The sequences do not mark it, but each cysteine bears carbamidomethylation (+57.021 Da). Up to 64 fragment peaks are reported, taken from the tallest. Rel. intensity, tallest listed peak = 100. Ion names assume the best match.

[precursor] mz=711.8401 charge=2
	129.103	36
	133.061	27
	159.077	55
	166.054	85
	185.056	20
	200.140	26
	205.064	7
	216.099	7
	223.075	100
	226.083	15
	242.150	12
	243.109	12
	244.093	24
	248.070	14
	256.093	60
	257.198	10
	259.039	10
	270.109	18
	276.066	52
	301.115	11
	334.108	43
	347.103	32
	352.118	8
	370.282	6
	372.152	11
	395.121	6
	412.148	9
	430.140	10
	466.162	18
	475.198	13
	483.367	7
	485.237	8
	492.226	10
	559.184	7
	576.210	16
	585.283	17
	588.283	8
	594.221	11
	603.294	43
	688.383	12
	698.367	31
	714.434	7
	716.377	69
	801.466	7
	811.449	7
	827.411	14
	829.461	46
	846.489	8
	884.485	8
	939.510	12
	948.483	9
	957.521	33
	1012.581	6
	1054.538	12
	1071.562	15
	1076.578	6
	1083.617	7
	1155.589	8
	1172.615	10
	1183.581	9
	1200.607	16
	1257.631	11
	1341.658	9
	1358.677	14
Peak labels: y1 +M(+15.99) at 166.054, y2 +G at 223.075, y3 +E at 352.118, y4 +N at 466.162, y5 +Q at 594.221, y8 +KII at 948.483, y9 +K at 1076.578, b2 +DC at 276.066, b3 +A at 347.103, b4 +K at 475.198, b5 +K at 603.294, b6 +I at 716.377, b7 +I at 829.461, b8 +Q at 957.521, b9 +N at 1071.562, b10 +E at 1200.607, b11 +G at 1257.631, y2-CH4SO at 159.077, y2-H2O at 205.064, y3-H2O at 334.108, y5-H2O at 576.210, y8-CH4SO at 884.485, y9-CH4SO at 1012.581, y10-CH4SO at 1083.617, b5-H2O at 585.283, b6-H2O at 698.367, b7-H2O at 811.449, b8-H2O at 939.510, b9-NH3 at 1054.538, b10-NH3 at 1183.581, a2 at 248.070, a6 at 688.383, a7 at 801.466, a10 at 1172.615, int AK at 200.140, int NE-CO at 216.099, int NE-H2O at 226.083, int IQ at 242.150, int QN at 243.109, int NE at 244.093, int KK at 257.198, int NEG at 301.115, int KKI at 370.282, int QNE at 372.152, int KKII at 483.367, int IQNE at 485.237
Suggested sequence: DCAKKIIQNEGM(+15.99)
Confidence in the match: 0.99
Next best: none
Formula: C57H99N17O21S2; Theoretical neutral mass: 1421.6643 Da; Precursor error: +1.0 ppm; Explained intensity: 78%; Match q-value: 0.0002; Protein: ADP/ATP translocase (ant-1.1, O45865); Position in protein: 258-269; Species: Caenorhabditis elegans; Precursor neutral mass: 1421.666 Da; Specificity: one end was not made by the enzyme

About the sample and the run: Sample: Caenorhabditis elegans. The study asks whether the disordered C-terminal domain of the synaptonemal complex protein SYP-4 carries phosphorylation sites that regulate meiotic crossovers in C. elegans. HA-tagged SYP-4 was immunoprecipitated from meiotic nuclei of synchronised young adults (three biological replicates; two trypsin-digested, one chymotrypsin-digested) and analysed for phosphosites. There are no treatment or genotype comparisons. The sample: strain: syp-4::ha(ie29); gfp::cosa-1(meIs8); genotype: HA-tagged SYP-4, GFP-tagged COSA-1; material: meiotic nuclei from germline; time: young adult (48 hours after L1); medium: peptone-enriched nematode growth medium with E. coli OP50; treatment: bait: anti-HA antibody (SYP-4::HA); extract: anti-HA immunoprecipitation, in-gel digestion. The proteins were cleaved with chymotrypsin.